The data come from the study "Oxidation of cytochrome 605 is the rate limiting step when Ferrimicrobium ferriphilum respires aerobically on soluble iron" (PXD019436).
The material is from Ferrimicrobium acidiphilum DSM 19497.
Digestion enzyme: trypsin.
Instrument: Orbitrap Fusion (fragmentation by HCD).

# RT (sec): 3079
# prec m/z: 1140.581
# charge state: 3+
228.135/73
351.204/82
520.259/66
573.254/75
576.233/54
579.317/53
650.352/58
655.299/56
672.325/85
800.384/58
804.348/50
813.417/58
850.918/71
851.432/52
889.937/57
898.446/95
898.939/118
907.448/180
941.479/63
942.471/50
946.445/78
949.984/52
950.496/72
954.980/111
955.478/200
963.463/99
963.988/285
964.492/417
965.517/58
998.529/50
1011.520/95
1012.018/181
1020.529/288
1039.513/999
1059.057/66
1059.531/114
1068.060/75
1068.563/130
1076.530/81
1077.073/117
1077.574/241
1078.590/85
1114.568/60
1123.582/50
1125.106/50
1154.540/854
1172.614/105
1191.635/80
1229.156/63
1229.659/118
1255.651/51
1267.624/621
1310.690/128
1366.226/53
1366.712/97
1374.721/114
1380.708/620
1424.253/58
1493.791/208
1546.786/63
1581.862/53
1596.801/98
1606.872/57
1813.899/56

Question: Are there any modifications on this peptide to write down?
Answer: Modifications to report: none.

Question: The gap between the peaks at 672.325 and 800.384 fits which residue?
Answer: Difference 128.059, in line with glutamine (Q) (residue mass 128.059).

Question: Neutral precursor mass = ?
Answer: 3418.721 Da, calculated as (m/z − 1.00728) × 3.

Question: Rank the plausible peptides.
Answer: LNTDEVQYIVQHSGTQLLLIDPEYADIFGK
Conf.: 99%

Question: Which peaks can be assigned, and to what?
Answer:
1039.513 → y_9
1154.540 → y_10
1267.624 → y_11
1380.708 → y_12
964.492 → b_17²⁺+i
1020.529 → b_18²⁺
963.988 → b_17²⁺
1077.574 → b_19²⁺+i
1493.791 → y_13
955.478 → b_17-NH3²⁺
1012.018 → b_18-NH3²⁺
907.448 → b_16²⁺
1068.563 → b_19-NH3²⁺
1310.690 → y_23²⁺
898.939 → b_16-NH3²⁺
1229.659 → y_22²⁺+i
1077.073 → b_19²⁺
1374.721 → y_24²⁺
954.980 → b_17-H2O²⁺
1172.614 → y_21²⁺
1596.801 → y_28²⁺
1011.520 → b_18-H2O²⁺
898.446 → b_16-H2O²⁺
672.325 → b_6
351.204 → y_3
1076.530 → b_9
1068.060 → b_19-H2O²⁺
573.254 → b_5
228.135 → b_2
1059.057 → y_19²⁺
520.259 → y_9²⁺
1229.156 → y_22²⁺
1114.568 → y_20-NH3²⁺
650.352 → y_6
800.384 → b_7
1424.253 → y_25²⁺
813.417 → y_7
1606.872 → y_14
655.299 → b_6-NH3
1813.899 → b_16
576.233 → internal-PEYAD
579.317 → y_5
1366.226 → y_24-NH3²⁺
1125.106 → b_20-NH3²⁺
942.471 → y_8

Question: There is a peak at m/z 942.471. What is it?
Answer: For m/z 942.471, the assignment is y_8: the last 8 residues (EYADIFGK), charge 1+.

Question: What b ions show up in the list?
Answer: b2, b5, b6, b7, b9, b16, b17, b18 and b19.

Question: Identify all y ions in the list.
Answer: y3, y5, y6, y7, y8, y9, y10, y11, y12, y13, y14, y19, y21, y22, y23, y24, y25 and y28.